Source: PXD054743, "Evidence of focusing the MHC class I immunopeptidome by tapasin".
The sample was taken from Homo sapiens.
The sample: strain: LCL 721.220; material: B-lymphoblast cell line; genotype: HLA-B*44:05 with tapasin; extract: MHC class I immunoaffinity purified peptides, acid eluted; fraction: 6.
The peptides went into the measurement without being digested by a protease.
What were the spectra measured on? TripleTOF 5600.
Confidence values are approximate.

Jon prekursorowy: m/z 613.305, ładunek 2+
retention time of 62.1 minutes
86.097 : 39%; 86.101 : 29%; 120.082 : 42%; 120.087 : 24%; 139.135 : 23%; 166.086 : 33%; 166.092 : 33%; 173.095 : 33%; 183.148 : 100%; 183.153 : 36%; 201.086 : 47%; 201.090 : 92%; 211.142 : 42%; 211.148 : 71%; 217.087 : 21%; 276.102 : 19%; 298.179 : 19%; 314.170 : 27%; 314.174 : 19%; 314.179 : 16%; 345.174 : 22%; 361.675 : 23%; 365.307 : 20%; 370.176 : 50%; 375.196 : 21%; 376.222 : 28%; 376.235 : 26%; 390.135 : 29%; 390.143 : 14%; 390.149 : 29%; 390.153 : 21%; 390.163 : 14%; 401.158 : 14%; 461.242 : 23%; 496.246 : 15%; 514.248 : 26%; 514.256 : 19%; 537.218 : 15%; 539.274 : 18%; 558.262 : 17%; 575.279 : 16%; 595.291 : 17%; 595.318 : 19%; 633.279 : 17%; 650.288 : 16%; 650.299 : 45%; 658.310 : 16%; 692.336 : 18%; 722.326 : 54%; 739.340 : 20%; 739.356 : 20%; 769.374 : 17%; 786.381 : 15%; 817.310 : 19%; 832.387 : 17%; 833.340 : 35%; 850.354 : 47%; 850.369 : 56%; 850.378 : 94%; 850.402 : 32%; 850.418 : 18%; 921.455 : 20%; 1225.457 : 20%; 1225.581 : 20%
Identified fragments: y1 at 166.09, y3 at 376.22, b2 at 201.09, b3 at 314.17, b4 at 461.24, b5 at 575.28, b6 at 722.33, b7 at 850.38, b5-NH3 at 558.26, b7-CH4SO at 786.38, b7-NH3 at 833.34, a2 at 173.10, NM(+15.99)Q internal at 390.14, immonium L/I at 86.10, immonium F at 120.08
Possible peptides:
- AELFNM(+15.99)QPLF [99%]
Mods: oxidation on M6 | Chemical formula: C57H84N12O16S | Theoretical neutral mass: 1224.5849 Da | Matched intensity: 28% | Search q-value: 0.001 | Organism: Homo sapiens | Stretches of unproven order: A1-E2, P8-L9